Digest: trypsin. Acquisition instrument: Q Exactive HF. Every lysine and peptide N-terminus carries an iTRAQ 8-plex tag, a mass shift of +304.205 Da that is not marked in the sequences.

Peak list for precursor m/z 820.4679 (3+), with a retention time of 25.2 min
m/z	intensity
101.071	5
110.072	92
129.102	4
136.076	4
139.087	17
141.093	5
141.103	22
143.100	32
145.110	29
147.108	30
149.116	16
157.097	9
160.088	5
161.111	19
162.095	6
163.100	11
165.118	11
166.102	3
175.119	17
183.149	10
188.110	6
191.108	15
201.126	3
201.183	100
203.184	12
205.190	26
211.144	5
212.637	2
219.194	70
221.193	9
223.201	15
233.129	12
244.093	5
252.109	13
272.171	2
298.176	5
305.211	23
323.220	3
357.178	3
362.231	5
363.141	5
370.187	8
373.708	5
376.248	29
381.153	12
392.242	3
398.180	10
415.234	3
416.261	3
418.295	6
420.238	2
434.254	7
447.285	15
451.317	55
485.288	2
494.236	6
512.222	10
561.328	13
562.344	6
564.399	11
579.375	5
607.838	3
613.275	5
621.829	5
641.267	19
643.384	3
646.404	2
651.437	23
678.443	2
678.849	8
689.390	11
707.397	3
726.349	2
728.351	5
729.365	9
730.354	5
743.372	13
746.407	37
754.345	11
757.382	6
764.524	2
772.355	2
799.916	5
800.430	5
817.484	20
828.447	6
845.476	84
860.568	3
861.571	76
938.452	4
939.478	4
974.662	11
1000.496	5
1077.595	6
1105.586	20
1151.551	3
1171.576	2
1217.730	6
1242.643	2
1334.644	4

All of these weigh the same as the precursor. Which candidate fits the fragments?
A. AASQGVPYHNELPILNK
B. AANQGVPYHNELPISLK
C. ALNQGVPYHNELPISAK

B
Matched fragment ions of the b and y series: 4 for A, 19 for B and 2 for C.

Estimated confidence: high
Identified fragments:
101.07: imm Q
110.07: imm H
136.08: imm Y
298.18: internal-PIS
305.21: tag ion
357.18: internal-NEL
363.14: internal-HNE-H2O
376.25: b1
381.15: internal-HNE
398.18: internal-PYH
447.29: b2
451.32: y1
494.24: internal-HNEL
512.22: internal-PYHN
561.33: b3
564.40: y2
621.83: b9++
641.27: internal-PYHNE
651.44: y3
678.85: b10++
689.39: b4
743.37: b11++
746.41: b5
754.35: internal-PYHNEL
764.52: y4
799.92: b12++
817.48: a6
828.45: b6-NH3
845.48: b6
861.57: y5
974.66: y6
1077.60: a8
1105.59: b8
1217.73: y8
1242.64: b9